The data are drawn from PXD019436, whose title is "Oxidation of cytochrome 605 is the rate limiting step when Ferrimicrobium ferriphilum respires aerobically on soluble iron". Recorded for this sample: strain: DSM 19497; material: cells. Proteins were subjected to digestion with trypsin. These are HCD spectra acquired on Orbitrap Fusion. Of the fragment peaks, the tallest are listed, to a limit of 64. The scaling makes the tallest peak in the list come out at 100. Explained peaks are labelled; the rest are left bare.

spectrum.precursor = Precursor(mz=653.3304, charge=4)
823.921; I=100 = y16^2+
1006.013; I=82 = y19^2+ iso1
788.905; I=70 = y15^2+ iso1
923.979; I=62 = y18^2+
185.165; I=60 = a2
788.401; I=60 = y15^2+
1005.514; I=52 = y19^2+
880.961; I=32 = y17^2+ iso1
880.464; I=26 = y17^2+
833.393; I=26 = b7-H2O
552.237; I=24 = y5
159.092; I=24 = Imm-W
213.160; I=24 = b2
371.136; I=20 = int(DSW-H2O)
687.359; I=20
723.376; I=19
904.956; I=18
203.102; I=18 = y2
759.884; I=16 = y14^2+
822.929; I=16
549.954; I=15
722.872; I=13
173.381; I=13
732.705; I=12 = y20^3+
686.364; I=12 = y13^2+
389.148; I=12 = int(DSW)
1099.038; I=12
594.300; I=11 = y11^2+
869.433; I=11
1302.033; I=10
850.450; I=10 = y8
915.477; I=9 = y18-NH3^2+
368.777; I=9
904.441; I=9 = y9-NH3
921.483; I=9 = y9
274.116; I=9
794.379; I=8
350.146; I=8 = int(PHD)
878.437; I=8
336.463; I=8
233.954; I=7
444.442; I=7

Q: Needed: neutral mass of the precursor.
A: The value is 2609.292 Da, the product of (m/z − 1.00728) and 4.

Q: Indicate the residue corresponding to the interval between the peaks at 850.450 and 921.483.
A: Observed difference: 71.033. Matching residue: alanine (A). Residue mass: 71.037.

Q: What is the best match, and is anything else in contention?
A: LVDSWYSLAGFALHEAGLKPHDPS, probability 0.99

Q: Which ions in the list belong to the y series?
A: y2, y5, y8, y9, y11, y13, y14, y15, y16, y17, y18, y19 and y20.

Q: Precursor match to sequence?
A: By calculation the m/z is 653.3301, which means an error of +0.4 ppm.

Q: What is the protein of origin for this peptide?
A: DSBA-like thioredoxin domain protein (FEAC_13840, A0A0D8FX86), residues 103 to 126.

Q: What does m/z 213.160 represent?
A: Ion b2 is the peak at m/z 213.160: the first 2 residues (LV), charge 1+.